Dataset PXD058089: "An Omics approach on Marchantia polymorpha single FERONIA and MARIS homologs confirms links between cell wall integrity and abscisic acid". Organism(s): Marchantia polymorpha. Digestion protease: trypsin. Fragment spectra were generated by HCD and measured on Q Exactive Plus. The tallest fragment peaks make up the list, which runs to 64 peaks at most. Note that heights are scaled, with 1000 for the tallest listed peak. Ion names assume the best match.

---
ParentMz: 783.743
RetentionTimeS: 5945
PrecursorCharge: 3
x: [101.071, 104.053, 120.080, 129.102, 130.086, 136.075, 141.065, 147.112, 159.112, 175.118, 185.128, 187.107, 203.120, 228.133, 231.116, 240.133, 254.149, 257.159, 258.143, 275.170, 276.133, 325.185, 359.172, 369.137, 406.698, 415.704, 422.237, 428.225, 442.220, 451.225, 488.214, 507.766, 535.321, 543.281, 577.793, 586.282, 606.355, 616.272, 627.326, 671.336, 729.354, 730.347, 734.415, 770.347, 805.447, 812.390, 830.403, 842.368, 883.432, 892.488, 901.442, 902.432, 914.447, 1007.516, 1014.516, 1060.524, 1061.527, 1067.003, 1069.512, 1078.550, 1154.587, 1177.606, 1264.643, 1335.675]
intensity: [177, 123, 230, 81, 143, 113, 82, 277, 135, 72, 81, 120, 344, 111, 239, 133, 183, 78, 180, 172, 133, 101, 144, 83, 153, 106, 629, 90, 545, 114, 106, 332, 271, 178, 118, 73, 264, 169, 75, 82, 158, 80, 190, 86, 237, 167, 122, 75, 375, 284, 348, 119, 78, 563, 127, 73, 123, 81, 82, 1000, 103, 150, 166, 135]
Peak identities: 101.071 -> immonium Q, 104.053 -> immonium M, 120.080 -> immonium F, 129.102 -> y1-H2O, 130.086 -> y1-NH3, 147.112 -> y1, 159.112 -> SV-CO internal, 185.128 -> AL internal, 187.107 -> SV internal, 203.120 -> a2, 228.133 -> VQ internal, 231.116 -> b2, 257.159 -> y2-H2O, 258.143 -> y2-NH3, 275.170 -> y2, 276.133 -> FQ internal, 359.172 -> b3, 422.237 -> y3, 488.214 -> b4, 535.321 -> y4, 606.355 -> y5, 616.272 -> b6, 729.354 -> b7, 734.415 -> y6, 805.447 -> y7, 812.390 -> b8-H2O, 830.403 -> b8, 883.432 -> b9-H2O, 892.488 -> y8, 901.442 -> b9, 1007.516 -> y9, 1014.516 -> b10, 1060.524 -> y10-H2O, 1061.527 -> y10-NH3, 1078.550 -> y10, 1154.587 -> b12-H2O, 1177.606 -> y11, 1264.643 -> y12, 1335.675 -> y13
Call: MVQEGALTALASVADSAQALFQK
Probability correct: 0.99
Elemental formula: C102H169N27O34S; Monoisotopic mass: 2348.2046 Da; Bond coverage: 20 of 22; Source protein: TOG domain-containing protein (AXG93_1440s1130, A0A176W1X6); Location: 519-541; Organism: Marchantia polymorpha; Order taken from the database: M1-V2, G5-A6